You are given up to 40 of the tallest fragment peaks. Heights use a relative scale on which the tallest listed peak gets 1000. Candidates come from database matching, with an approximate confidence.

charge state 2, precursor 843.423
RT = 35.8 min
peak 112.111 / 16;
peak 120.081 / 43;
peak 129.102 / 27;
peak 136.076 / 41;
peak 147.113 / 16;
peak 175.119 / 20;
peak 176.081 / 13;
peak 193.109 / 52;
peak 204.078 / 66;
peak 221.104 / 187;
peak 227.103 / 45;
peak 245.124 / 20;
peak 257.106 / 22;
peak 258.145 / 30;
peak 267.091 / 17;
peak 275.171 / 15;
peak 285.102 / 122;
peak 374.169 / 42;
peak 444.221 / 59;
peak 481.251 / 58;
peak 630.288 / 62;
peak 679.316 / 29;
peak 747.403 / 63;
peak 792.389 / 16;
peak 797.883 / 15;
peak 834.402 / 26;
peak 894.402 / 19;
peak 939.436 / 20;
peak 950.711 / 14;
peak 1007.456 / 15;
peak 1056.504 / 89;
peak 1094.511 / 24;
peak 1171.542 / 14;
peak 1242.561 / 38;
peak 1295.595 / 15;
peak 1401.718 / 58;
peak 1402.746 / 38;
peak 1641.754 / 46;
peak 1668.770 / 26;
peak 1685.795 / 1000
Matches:
1. M[Oxidation]HPAITSNAPEFVQK: strong
Modified residues: oxidation on M1 | Monoisotopic mass: 1684.8243 Da | Share of listed intensity explained: 22% | Source protein: Pyruvate ferredoxin/flavodoxin oxidoreductase (TPE_0803, S6A867) | Neutral mass: 1684.831 Da
Peaks accounted for: 221.104 is b2-CH4SO, 285.102 is b2, 747.403 is y6, 120.081 is immonium F, 258.145 is y2-NH3, 129.102 is y1-H2O, 257.106 is a2, 939.436 is b9, 267.091 is b2-H2O, 147.113 is y1, 275.171 is y2

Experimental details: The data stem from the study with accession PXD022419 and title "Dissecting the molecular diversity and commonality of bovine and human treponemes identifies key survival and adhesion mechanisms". Recorded for this sample: organism: Treponema pedis; material: cell pellet. The digestion used trypsin. Instrument for these spectra: Q Exactive.